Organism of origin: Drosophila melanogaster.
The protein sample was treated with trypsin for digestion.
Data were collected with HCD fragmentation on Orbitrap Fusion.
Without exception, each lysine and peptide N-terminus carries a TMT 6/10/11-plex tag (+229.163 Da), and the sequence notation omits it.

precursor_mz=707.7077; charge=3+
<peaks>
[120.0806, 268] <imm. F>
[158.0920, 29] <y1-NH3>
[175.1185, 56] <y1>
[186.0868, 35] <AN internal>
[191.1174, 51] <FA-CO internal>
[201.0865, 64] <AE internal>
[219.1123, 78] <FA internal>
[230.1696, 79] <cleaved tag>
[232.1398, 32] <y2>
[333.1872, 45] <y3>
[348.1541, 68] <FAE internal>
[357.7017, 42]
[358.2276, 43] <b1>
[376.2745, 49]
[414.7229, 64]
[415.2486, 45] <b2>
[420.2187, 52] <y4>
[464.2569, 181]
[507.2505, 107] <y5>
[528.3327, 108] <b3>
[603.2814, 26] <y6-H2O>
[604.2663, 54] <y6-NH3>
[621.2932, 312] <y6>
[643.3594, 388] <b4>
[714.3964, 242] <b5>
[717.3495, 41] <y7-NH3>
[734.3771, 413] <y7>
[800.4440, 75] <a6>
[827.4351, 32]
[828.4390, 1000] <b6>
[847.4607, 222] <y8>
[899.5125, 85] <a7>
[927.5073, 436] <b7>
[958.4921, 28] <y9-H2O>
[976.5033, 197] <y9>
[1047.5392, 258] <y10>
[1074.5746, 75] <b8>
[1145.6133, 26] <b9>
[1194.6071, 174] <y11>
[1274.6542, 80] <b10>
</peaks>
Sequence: QGLDANVFAEIINSSTGR
P(correct): 99%
Next best: none close
PTMs: only the fixed ones; Elemental formula: C88[13C]4H150N25[15N]O31; Calculated monoisotopic mass: 2120.1065 Da; Explained intensity: 93%; Bonds covered: 17 of 17; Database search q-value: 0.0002; Observed mass: 2120.101 Da